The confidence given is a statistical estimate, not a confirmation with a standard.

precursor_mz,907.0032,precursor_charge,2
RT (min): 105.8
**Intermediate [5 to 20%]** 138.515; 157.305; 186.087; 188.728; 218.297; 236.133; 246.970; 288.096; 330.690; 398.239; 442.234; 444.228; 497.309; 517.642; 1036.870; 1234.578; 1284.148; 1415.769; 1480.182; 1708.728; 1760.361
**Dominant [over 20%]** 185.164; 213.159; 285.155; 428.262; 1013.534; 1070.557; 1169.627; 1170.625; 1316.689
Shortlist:
* LVGQVFVGGSVINDGPVR (prob. 0.90)
Theoretical neutral mass: 1811.9894 Da; Error: +1.4 ppm; Matched intensity: 72%; Backbone bonds with an ion: 7 of 17; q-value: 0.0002; From protein: Methanethiol oxidase (SELENBP1, A0A671U4Y0); Location: 333-350; Protein's organism: Sparus aurata
Fragment matches: 185.164 a(2), 186.087 internal GQ, 213.159 b(2), 285.155 internal VGQ, 398.239 b(4), 428.262 y(4), 497.309 b(5), 1013.534 y(10), 1070.557 y(11), 1169.627 y(12), 1170.625 y(12) isotope, 1316.689 y(13), 1415.769 y(14)

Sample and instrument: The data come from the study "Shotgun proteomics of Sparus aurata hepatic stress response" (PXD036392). Sample origin: Sparus aurata. The enzyme used for digestion was trypsin. The instrument used was Q Exactive.